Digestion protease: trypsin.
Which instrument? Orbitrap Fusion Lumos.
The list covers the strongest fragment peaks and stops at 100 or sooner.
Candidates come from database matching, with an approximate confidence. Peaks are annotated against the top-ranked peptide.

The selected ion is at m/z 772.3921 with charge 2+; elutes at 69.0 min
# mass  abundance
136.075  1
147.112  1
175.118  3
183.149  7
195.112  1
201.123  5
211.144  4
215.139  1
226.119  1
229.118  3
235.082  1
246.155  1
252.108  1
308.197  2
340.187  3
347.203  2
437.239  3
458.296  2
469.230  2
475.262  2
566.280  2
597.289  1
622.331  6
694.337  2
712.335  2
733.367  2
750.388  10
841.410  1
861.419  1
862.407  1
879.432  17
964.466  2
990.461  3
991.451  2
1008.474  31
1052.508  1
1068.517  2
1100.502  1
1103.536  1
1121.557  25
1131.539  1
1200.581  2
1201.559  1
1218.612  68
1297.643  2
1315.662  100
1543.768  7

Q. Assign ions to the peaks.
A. 175.118 (y1 +R); 246.155 (y2 +A); 347.203 (y3 +T); 475.262 (y4 +Q); 622.331 (y5 +F); 750.388 (y6 +Q); 879.432 (y7 +E); 1008.474 (y8 +E); 1121.557 (y9 +L); 1218.612 (y10 +P); 1315.662 (y11 +P); 229.118 (b2 +VE); 733.367 (y6-NH3); 861.419 (y7-H2O); 862.407 (y7-NH3); 990.461 (y8-H2O); 991.451 (y8-NH3); 1297.643 (y11-H2O); 201.123 (a2); 1543.768 (prec); 183.149 (int PL-CO); 195.112 (int PP); 211.144 (int PL); 308.197 (int PPL); 340.187 (int PLE); 437.239 (int EPPL); 469.230 (int PLEE); 566.280 (int PPLEE); 597.289 (int PLEEQ); 694.337 (int PPLEEQ)

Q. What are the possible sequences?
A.
1) VEPPLEEQFQTAR (very high, 99%)